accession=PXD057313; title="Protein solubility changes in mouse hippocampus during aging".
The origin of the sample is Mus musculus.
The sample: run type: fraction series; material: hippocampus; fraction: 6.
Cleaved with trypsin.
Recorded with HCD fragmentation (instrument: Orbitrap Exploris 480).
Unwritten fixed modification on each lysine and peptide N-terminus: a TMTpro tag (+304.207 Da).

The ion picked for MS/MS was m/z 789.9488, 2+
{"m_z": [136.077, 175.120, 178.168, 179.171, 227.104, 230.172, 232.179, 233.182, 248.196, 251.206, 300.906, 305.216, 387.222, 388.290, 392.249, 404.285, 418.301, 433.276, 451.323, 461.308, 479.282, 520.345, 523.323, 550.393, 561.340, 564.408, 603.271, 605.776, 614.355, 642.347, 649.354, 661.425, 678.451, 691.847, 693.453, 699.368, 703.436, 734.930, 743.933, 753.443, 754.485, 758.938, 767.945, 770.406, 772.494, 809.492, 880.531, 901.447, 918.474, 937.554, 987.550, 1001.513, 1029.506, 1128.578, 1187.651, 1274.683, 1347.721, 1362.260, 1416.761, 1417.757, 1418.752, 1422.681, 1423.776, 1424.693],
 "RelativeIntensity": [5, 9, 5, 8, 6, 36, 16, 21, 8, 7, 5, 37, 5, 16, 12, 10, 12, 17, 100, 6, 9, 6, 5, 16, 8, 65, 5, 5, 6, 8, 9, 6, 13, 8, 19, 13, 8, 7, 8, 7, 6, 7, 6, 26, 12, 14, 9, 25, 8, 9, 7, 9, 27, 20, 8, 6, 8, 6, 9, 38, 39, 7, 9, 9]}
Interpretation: SSYGAMQVK
Conf.: 99%
Molecular formula: C57[13C]14H117N13[15N]4O20S
Error: +6.2 ppm
Cleavages seen: 8 of 8
Neutral mass: 1577.883 Da
Order taken from the database: none
Ions assigned: 136.077 is imm(Y), 305.216 is whole tag, 392.249 is b(1), 451.323 is y(1), 479.282 is b(2), 550.393 is y(2), 614.355 is a(3), 642.347 is b(3), 661.425 is y(3)-NH3, 678.451 is y(3), 699.368 is b(4), 770.406 is b(5), 809.492 is y(4), 880.531 is y(5), 901.447 is b(6), 937.554 is y(6), 1001.513 is a(7), 1029.506 is b(7), 1128.578 is b(8), 1187.651 is y(8)